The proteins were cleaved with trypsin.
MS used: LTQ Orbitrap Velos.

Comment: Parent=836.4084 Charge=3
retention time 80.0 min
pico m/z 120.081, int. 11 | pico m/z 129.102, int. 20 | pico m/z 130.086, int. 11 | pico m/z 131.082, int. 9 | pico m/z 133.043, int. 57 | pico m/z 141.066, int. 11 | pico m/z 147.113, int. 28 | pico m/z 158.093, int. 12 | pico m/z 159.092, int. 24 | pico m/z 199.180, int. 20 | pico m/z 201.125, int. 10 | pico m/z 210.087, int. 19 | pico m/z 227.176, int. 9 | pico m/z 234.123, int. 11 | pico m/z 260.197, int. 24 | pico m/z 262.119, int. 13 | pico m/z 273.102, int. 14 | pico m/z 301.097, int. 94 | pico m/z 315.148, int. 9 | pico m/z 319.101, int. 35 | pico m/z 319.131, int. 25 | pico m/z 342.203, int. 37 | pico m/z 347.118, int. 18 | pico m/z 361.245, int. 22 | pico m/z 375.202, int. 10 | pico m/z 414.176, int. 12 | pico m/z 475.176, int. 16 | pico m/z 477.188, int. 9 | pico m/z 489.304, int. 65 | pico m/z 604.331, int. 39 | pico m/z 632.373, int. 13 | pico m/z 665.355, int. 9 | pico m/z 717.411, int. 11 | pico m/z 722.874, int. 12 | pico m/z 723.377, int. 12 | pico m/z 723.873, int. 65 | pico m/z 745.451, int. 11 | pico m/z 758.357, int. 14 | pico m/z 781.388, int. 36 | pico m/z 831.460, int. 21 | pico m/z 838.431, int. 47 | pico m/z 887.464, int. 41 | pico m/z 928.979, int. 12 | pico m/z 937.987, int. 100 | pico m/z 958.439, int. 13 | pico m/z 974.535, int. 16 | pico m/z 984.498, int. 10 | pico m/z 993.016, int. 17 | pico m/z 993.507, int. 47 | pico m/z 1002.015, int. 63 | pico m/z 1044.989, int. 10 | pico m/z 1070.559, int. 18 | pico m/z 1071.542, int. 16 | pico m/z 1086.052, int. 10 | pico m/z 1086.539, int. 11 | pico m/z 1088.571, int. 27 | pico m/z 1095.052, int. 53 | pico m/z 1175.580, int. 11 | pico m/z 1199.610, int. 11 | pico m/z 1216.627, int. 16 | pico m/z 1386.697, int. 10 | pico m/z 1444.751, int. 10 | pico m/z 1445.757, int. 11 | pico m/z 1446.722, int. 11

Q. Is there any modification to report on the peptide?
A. Yes, this peptide has carbamidomethylation on C3, carbamidomethylation on C12 and deamidation on N17.

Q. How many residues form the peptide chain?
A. Length: 22 residues.

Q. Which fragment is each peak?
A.
147.113	y1 +K
260.197	y2 +L
361.245	y3 +T
489.304	y5 +GA
604.331	y6 +N(+0.98)
717.411	y7 +I
831.460	y8 +N
723.873	y13++
781.388	y14++ +D
887.464	y16++ +VI
937.987	y17++ +T
1002.015	y18++ +Q
1095.052	y19++ +W
129.102	y1-H2O
130.086	y1-NH3
928.979	y17-H2O++
993.016	y18-H2O++
993.507	y18-NH3++
1086.052	y19-H2O++
1086.539	y19-NH3++
141.066	b2-H2O
301.097	b3-H2O
131.082	a2
201.125	int TV
315.148	int WQ
347.118	int C(+57.02)W
475.176	int C(+57.02)WQ
133.043	immonium C(cam)
159.092	immonium W

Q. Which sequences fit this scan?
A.
1. GTC(+57.02)WQTVIDGRC(+57.02)EININ(+0.98)GATLK | very high, 99%